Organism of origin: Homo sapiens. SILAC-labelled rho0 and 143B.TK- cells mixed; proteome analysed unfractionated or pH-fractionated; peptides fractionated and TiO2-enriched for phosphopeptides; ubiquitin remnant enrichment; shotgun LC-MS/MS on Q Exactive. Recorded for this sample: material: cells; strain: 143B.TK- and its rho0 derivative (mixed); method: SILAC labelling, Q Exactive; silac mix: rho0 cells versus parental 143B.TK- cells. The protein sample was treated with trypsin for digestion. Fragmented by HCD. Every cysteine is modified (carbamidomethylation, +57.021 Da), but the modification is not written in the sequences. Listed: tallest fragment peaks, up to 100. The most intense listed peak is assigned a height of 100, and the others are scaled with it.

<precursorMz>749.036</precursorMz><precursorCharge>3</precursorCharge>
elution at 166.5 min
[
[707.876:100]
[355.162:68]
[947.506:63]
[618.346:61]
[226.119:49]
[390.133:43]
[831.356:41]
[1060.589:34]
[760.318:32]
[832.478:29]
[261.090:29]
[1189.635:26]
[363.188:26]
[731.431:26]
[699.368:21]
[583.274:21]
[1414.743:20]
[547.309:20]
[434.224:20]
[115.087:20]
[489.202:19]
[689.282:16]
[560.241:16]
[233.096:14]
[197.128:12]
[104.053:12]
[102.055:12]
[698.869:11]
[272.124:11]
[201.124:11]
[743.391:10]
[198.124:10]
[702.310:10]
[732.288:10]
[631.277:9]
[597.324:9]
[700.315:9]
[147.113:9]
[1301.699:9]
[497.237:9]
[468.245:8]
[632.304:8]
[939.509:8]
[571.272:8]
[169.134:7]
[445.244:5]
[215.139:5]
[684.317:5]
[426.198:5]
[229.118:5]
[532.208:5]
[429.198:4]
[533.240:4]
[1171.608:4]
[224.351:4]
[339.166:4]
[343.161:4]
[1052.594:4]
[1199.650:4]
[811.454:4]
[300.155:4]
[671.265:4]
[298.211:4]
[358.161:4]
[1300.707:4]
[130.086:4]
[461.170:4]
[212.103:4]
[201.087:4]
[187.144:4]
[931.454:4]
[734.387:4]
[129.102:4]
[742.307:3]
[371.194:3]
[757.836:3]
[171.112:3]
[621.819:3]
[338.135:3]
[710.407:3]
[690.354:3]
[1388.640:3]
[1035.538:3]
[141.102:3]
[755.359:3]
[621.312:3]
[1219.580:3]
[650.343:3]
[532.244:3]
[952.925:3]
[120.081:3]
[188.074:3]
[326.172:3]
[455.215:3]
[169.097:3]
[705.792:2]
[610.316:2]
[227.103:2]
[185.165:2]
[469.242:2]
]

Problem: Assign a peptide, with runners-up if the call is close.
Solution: MEEVAEAAPQELDTIALASEK
How sure: 0.99
Other possibilities: none

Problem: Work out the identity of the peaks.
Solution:
m/z 102.055: imm. E
m/z 104.053: imm. M
m/z 129.102: y1-H2O
m/z 130.086: y1-NH3
m/z 141.102: int AP-CO
m/z 147.113: y1
m/z 169.097: int AP
m/z 171.112: int VA
m/z 187.144: int TI-CO
m/z 197.128: int TI-H2O
m/z 198.124: int PQ-CO
m/z 201.087: int AE
m/z 201.124: int EV-CO
m/z 215.139: int TI
m/z 226.119: int PQ
m/z 229.118: int EV
m/z 233.096: a2
m/z 261.090: b2
m/z 272.124: int AEA
m/z 298.211: int IAL
m/z 300.155: int EVA
m/z 343.161: int AEAA
m/z 355.162: int PQE
m/z 358.161: int EEV
m/z 363.188: y3
m/z 371.194: int QEL
m/z 390.133: b3
m/z 426.198: int APQE
m/z 429.198: int EEVA
m/z 434.224: y4
m/z 468.245: int PQEL
m/z 489.202: b4
m/z 532.244: a5
m/z 547.309: y5
m/z 560.241: b5
m/z 583.274: int PQELD
m/z 618.346: y6
m/z 650.343: y12-H2O++
m/z 671.265: b6-H2O
m/z 684.317: int PQELDT
m/z 689.282: b6
m/z 698.869: y13-H2O++
m/z 699.368: y13-NH3++
m/z 707.876: y13++
m/z 731.431: y7
m/z 734.387: y14-H2O++
m/z 742.307: b7-H2O
m/z 743.391: y14++
m/z 760.318: b7
m/z 831.356: b8
m/z 832.478: y8
m/z 947.506: y9
m/z 1060.589: y10
m/z 1189.635: y11
m/z 1414.743: y13